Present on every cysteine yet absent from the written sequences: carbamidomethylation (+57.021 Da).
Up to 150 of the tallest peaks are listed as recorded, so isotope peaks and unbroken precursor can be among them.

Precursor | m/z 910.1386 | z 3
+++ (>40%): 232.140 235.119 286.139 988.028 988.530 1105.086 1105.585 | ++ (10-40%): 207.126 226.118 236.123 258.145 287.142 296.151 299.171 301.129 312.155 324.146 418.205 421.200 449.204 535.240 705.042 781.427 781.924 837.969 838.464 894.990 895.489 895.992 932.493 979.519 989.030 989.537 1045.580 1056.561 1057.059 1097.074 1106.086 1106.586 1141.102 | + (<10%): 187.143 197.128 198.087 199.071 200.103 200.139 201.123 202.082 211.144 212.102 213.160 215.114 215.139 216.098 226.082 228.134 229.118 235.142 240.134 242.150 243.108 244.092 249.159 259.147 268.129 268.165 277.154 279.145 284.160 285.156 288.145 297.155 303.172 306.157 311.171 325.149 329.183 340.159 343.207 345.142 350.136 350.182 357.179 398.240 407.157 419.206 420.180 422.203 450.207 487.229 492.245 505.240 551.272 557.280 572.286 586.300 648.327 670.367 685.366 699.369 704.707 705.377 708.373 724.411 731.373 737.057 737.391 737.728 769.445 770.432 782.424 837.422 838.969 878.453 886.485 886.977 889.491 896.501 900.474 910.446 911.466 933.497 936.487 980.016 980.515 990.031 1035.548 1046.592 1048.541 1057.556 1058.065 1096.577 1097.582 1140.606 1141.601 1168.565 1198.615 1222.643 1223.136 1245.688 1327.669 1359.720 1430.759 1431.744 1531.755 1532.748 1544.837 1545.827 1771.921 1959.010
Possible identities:
1. N(+0.98)GIYAPHWNINANSLLYVIRGEGR (prob. 0.85)
Calculated monoisotopic mass: 2727.3881 Da
Bonds covered: 11 of 23
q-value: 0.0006
Neutral mass: 2727.394 Da
Fragment annotation:
y2 +GR	232.14
y4 +GE	418.21
y13^2	724.41
y14^2 +N	781.43
y15^2 +I	837.97
y16^2 +N	894.99
y17^2 +W	988.03
y18^2 +H	1056.56
y19^2 +P	1105.09
y20^2 +A	1140.61
b3 +N(+0.98)GI	286.14
b4 +Y	449.20
y2-17	215.11
y5-17	557.28
y5-17^2	279.15
y6-17	670.37
y8-17	932.49
y9-17	1045.58
y11-17	1245.69
y16-17^2	886.49
y17-17^2	979.52
y19-17^2	1096.58
b3-18	268.13
a3	258.15
int. NI-28	200.14
int. SL	201.12
int. NS	202.08
int. PH-28	207.13
int. VI	213.16
int. GEG-18	226.08
int. NI	228.13
int. PH	235.12
int. GEG	244.09
int. IY-28	249.16
int. IY	277.15
int. HW-28	296.15
int. INA	299.17
int. WN	301.13
int. APH	306.16
int. HW	324.15
int. PHW	421.20
int. PHWN	535.24
int. HWNI	551.27
int. PHWNI	648.33
int. PH+i	236.12
a3+i	259.15
b3+i	287.14
int. HW-28+i	297.16
int. HW+i	325.15
y4+i	419.21
int. PHW+i	422.20
b4+i	450.21
y14^2+i	781.92
y14^2+2i	782.42
y15^2+i	838.46
y15^2+2i	838.97
y16^2+i	895.49
y16^2+2i	895.99
y16^2+3i	896.50
y8-17+i	933.50
y17-17^2+i	980.02
y17-17^2+2i	980.52
y17^2+i	988.53
y17^2+2i	989.03
y17^2+3i	989.54
y9-17+i	1046.59
y18^2+i	1057.06
y18^2+2i	1057.56
y18^2+3i	1058.07
y19-17^2+i	1097.07
y19-17^2+2i	1097.58
y19^2+i	1105.59
y19^2+2i	1106.09
y19^2+3i	1106.59
y20^2+i	1141.10
y20^2+2i	1141.60

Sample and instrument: The protein sample was treated with trypsin for digestion. Note that fragmentation was by HCD.